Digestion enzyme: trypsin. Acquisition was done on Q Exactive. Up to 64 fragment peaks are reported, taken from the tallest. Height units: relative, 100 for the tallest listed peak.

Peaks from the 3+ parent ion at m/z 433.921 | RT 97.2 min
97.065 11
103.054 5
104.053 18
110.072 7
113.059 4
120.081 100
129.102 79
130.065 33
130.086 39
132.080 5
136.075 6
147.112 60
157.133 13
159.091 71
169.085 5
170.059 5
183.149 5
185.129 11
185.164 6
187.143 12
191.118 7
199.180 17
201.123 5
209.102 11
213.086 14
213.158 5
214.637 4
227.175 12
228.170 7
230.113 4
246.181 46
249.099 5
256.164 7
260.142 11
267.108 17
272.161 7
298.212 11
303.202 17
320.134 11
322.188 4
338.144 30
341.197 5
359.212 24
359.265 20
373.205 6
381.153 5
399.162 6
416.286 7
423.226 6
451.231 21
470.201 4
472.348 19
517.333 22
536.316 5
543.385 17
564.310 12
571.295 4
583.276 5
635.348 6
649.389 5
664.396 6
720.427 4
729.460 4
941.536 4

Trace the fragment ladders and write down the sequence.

The precursor has m/z 433.921 and charge 3+, which gives a neutral mass of 1298.741 Da.

The y-ion series, read from the C-terminus, with a start of 19.018 (water plus a proton):
y1 147.112: +128.094 = K
y2 246.181: +99.069 = V
y3 359.265: +113.084 = L/I
y4 472.348: +113.083 = L/I
y5 543.385: +71.037 = A
y6 729.460: +186.075 = W
y8 941.536: +212.076 = a gap that could be D + P
Remainder from the last y ion to MH+: 358.21 = a gap of unknown composition

The b ladder begins at 1.007 (a proton) and is read from the N-terminus:
b2 260.142: +259.135 = a gap that could be K + M
b3 359.212: +99.070 = V
b5 571.295: +212.083 = a gap that could be D + P

Together the steps give <gap 259.135>V<gap 212.083>WALLVK, with each open stretch written as its mass. Any L could be I.

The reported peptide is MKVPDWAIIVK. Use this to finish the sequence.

MK accounts for the 259.135 gap (calc. 259.135).
PD accounts for the 212.083 gap (calc. 212.080).
The whole peptide comes to 1298.742 Da, against 1298.741 measured.

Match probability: 99%
Fragment ions: 147.112 = y1; 246.181 = y2; 359.265 = y3; 472.348 = y4; 543.385 = y5; 729.460 = y6; 941.536 = y8; 260.142 = b2; 359.212 = b3; 571.295 = b5; 129.102 = y1-18; 130.086 = y1-17; 228.170 = y2-18; 341.197 = b3-18; 298.212 = internal-AII; 470.201 = internal-PDWA; 104.053 = immonium M; 159.091 = immonium W